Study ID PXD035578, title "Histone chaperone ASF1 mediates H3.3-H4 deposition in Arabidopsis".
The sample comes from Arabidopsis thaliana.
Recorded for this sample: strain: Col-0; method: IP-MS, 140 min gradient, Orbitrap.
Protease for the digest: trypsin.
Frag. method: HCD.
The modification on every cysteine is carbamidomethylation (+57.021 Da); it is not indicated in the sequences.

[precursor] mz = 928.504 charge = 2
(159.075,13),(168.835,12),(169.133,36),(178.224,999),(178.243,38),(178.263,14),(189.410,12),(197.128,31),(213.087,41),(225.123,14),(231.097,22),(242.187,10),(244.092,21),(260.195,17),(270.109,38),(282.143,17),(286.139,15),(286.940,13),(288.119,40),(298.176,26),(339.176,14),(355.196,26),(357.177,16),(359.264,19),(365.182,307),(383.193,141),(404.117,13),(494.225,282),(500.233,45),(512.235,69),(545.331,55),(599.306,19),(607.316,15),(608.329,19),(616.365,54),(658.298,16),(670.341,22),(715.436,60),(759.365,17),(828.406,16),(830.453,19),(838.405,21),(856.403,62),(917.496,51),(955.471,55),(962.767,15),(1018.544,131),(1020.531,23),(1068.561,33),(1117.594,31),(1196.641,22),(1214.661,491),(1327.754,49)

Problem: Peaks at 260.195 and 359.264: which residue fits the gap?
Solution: The gap is 99.069, which matches valine (V), residue mass 99.068.

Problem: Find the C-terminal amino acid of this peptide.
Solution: Lysine (K).

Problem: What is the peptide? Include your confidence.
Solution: QLGTELPVTSDVAGEVLK [99%]

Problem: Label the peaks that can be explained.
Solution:
1214.66  y12
383.19  b4-17
1018.54  y10
512.24  b5-17
715.44  y7
545.33  y5
616.37  y6
917.50  y9
1327.75  y13
500.23  internal PVTSD
288.12  internal GTE
270.11  internal GTE-18
1117.59  y11
298.18  internal PVT
1196.64  y12-18
359.26  y3
599.31  internal PVTSDV
830.45  y8
282.14  b3-17
260.20  y2
357.18  internal VAGE
286.14  internal DVA
225.12  b2-17
242.19  y2-18

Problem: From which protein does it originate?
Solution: tRNA (guanine(37)-N1)-methyltransferase (AT9943_LOCUS13765, A0A7G2ERT9), residues 725 to 742 (not unique: other genes encoding it, 2).

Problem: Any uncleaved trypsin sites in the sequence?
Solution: No, none.